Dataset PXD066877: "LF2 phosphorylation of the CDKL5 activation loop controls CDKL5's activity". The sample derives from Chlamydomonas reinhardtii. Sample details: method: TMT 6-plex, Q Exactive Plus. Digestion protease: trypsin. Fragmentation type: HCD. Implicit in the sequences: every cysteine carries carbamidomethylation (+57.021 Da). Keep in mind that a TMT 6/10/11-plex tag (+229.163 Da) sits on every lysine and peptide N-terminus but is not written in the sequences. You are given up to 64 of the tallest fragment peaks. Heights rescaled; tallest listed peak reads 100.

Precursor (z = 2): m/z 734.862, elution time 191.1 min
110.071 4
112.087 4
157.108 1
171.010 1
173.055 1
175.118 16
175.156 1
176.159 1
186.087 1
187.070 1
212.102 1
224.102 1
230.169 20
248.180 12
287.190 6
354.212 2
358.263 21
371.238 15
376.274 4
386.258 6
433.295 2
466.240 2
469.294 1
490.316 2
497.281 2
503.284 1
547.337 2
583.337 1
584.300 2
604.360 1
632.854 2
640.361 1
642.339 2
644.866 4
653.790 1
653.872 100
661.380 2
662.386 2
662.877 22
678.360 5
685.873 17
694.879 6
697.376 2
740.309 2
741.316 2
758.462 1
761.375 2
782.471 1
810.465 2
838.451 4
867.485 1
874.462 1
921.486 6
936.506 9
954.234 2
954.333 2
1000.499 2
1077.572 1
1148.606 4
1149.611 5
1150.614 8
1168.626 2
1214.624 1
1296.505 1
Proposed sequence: GVM(+15.99)GGGGLGS(+79.97)PVR, probability 99%
Modifications: oxidation on M3 and phosphorylation on S10
Elemental formula: C55[13C]4H103N17[15N]O21PS
Explained intensity: 35%
Taxon: Chlamydomonas reinhardtii
Order taken from the database: M3-G7, G9-S10, P11-V12
Fragment assignments: 175.118 y1, 371.238 y3, 287.190 b1, 386.258 b2, 761.375 b7, 874.462 b8, 157.108 y1-18, 354.212 y3-17, 497.281 y5-98, 838.451 y10-98, 469.294 b3-64, 583.337 b5-64, 640.361 b6-64, 697.376 b7-64, 810.465 b8-64, 867.485 b9-64, 1000.499 b10-98, 358.263 a2, 685.873 precursor-98(2+), 112.087 Imm-R-17, 230.169 whole tag